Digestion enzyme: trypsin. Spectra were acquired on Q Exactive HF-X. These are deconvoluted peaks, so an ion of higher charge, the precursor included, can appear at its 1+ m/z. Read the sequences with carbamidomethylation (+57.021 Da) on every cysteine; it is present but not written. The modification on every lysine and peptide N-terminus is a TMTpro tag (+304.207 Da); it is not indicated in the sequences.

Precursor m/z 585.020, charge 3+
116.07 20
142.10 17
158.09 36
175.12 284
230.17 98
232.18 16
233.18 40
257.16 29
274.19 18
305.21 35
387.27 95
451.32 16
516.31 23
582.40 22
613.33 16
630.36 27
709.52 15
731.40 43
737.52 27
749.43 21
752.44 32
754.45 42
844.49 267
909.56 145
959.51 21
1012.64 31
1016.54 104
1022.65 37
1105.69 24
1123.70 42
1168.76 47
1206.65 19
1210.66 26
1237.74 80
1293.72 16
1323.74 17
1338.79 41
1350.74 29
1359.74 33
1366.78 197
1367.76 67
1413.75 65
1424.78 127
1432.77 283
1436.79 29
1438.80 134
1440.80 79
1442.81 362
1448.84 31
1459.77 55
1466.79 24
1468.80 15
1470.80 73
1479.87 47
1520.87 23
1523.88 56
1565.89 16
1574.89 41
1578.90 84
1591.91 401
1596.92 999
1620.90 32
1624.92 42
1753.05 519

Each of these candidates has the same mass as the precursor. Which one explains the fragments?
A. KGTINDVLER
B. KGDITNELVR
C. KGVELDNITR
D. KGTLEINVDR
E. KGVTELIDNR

Option: B; peptide: KGDITNELVR. The b and y ion matches total 6 for A, 16 for B, 6 for C, 4 for D and 6 for E.

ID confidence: 0.99
Peak identities:
ion	m/z
y1-NH3	158.09
y1	175.12
y2-NH3	257.16
y2	274.19
whole tag	305.21
y3	387.27
y4	516.31
y5-NH3	613.33
y5	630.36
a1	709.52
y6	731.40
b1	737.52
y7	844.49
b3	909.56
y8	959.51
y9	1016.54
b4	1022.65
b5-H2O	1105.69
b5	1123.70
b6	1237.74
a7	1338.79
b7	1366.78
b8	1479.87
prec	1753.05